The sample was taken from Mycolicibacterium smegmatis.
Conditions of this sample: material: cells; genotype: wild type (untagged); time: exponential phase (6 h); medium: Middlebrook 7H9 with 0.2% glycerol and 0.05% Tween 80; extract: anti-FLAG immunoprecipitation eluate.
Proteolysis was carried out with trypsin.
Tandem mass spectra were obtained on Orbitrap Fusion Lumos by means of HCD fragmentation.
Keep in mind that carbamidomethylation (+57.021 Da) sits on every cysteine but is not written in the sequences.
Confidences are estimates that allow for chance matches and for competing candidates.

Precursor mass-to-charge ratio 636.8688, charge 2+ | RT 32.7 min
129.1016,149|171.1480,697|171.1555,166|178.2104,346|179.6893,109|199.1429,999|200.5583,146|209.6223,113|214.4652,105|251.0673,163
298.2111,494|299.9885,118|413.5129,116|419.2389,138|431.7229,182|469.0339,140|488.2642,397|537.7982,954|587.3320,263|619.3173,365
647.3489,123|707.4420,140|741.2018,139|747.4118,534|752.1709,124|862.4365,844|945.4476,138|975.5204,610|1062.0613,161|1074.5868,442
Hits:
* VVVLDKAEFPR - almost certain, 99%
PTMs: none
Formula: C59H97N15O16
Calculated monoisotopic mass: 1271.7238 Da
Share of listed intensity explained: 75%
Cleavages seen: 7 of 10
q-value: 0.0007
Source protein: Geranylgeranyl reductase (MSMEI_0998, I7G7T9)
Residues: 30-40
Organism: Mycolicibacterium smegmatis
Order not fixed by the main ion series: A7-E8, F9-R11
Fragment matches: {"171.15": "a2", "199.14": "b2", "298.21": "b3", "419.24": "y3", "431.72": "y7++", "488.26": "y8++", "537.80": "y9++", "587.33": "y10++", "619.32": "y5", "707.44": "b7-H2O", "747.41": "y6", "862.44": "y7", "975.52": "y8", "1074.59": "y9"}